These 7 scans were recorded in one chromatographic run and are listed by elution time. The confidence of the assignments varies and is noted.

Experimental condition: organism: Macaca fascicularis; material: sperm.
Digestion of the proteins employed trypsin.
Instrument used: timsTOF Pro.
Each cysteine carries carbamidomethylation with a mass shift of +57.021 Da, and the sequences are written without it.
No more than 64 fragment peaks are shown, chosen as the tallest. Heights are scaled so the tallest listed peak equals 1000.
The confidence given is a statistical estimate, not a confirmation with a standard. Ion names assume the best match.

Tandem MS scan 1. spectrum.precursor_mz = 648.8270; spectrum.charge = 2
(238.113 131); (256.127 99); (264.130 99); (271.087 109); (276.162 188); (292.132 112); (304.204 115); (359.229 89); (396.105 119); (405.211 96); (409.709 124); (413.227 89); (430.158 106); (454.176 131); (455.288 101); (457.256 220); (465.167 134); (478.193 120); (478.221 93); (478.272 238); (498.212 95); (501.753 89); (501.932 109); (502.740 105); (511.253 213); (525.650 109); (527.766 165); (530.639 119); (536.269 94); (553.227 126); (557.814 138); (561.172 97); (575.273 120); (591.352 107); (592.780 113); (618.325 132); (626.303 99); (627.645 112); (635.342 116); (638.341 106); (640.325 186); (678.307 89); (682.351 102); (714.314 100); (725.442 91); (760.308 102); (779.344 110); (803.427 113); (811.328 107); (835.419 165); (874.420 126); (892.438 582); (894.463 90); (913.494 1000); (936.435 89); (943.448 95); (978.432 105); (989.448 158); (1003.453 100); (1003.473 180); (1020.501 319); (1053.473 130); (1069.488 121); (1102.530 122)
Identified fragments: 892.438 y8, 1020.501 y9, 478.272 y4, 1003.473 y9-17, 835.419 y7, 1053.473 b9, 874.420 y8-18, 591.352 y5, 405.211 b3, 501.753 y9-18^2
ID: IYQGEDLPHPK
Certainty: good, 90%
Monoisotopic mass: 1295.6510 Da; Share of listed intensity explained: 22%; Bond coverage: 6 of 10; Observed mass: 1295.639 Da; Residues the ladder does not order: I1-Y2, E5-D6, P8-H9, P10-K11

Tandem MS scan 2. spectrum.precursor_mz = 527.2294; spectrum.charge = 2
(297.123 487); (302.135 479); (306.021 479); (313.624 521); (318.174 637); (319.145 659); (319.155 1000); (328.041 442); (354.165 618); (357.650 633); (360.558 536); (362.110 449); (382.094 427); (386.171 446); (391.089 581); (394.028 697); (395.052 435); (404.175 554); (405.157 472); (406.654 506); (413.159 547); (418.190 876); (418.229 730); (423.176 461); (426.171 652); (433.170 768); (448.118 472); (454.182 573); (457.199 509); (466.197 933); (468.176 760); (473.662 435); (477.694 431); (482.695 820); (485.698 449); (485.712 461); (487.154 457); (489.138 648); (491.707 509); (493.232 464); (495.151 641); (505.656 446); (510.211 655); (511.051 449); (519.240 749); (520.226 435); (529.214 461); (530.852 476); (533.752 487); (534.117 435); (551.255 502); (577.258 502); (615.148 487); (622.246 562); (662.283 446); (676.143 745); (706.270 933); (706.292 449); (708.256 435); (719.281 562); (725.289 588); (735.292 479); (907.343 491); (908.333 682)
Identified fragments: no assignments
ID: unidentified
Observed mass: 1052.444 Da

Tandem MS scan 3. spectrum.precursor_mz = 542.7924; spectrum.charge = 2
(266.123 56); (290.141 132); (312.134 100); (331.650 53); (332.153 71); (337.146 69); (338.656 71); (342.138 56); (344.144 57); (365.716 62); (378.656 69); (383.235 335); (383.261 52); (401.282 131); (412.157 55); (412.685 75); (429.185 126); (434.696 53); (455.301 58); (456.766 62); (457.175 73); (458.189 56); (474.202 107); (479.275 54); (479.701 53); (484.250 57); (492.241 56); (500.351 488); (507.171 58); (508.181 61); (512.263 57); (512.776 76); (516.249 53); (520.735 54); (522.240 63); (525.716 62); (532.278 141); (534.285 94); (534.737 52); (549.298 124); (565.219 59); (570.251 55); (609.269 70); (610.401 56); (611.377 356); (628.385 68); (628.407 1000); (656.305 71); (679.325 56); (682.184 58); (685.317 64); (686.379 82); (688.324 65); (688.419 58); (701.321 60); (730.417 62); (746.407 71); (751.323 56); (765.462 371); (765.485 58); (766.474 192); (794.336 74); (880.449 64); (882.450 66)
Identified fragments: no assignments
ID: unknown
Observed mass: 1083.570 Da

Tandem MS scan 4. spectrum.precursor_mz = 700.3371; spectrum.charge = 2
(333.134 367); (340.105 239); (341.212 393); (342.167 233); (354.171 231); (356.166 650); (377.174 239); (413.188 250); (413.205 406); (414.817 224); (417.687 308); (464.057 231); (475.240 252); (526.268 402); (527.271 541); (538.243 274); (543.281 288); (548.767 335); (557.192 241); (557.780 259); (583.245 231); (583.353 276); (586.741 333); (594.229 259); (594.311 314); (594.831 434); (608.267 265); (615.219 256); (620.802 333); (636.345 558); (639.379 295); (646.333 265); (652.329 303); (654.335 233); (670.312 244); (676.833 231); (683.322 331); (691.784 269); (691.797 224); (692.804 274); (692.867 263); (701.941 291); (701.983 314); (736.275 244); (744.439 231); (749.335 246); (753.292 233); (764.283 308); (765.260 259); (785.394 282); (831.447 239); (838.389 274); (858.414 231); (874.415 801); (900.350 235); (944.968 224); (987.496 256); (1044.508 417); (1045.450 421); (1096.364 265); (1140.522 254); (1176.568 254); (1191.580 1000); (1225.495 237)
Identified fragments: 1191.580 y11, 874.415 y8, 356.166 b3, 1044.508 y10, 526.268 b5, 987.496 y9, 413.188 b4
ID: AHFGLPSVEAEDK
Certainty: tentative, 55%
Alternatives: something unlisted - tentative, 45%
Observed mass: 1398.660 Da

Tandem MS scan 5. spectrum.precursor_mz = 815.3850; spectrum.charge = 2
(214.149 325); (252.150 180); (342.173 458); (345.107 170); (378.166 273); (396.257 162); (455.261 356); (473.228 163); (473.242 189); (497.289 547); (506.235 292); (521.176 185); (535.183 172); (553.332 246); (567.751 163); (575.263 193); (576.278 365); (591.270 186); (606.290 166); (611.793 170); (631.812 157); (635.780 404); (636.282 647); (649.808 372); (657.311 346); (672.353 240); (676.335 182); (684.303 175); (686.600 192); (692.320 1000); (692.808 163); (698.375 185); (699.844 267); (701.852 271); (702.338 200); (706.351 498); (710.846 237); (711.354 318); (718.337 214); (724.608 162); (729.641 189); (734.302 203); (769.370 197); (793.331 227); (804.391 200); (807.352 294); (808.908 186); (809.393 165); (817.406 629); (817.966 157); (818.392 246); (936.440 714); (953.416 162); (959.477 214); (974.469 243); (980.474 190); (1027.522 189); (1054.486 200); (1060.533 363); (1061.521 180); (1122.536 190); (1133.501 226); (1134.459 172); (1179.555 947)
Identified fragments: 692.320 y12^2, 497.289 b4, 635.780 y11^2, 576.278 y5, 657.311 b5, 1133.501 y10, 611.793 b10-18^2
ID: FVIHCNSPVWGADK
Certainty: tentative, 50%
Alternatives: something unlisted - tentative, 50%
Observed mass: 1628.755 Da

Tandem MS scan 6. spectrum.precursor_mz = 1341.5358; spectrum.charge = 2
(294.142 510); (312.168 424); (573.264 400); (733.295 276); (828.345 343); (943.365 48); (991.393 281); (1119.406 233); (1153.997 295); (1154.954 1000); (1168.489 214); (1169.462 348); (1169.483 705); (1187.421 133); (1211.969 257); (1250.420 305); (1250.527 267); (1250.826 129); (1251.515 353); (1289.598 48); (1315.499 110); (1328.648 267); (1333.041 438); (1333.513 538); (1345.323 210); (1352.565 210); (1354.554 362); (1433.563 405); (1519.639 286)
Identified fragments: 1333.041 precursor-17^2, 573.264 b5, 828.345 y6, 733.295 b6, 1250.527 b11, 1119.406 b10-18, 1168.489 y9
ID: DFNPVCGTDMITYPNECTLCM(+15.99)K
Certainty: tentative, 60%
Alternatives: something unlisted - tentative, 40%
Observed mass: 2681.057 Da

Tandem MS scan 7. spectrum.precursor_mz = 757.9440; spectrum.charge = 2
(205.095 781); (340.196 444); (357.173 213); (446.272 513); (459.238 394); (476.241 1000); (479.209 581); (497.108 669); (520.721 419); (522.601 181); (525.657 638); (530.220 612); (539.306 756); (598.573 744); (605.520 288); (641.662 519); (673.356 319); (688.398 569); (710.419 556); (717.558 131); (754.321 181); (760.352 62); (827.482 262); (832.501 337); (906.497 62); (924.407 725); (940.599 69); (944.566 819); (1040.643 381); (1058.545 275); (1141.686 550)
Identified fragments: 476.241 b5, 205.095 b2, 688.398 b7, 827.482 y7, 940.599 y8
ID: FGAVTVISPLELIR
Certainty: tentative, 40%
Alternatives: something unlisted - tentative, 60%
Observed mass: 1513.873 Da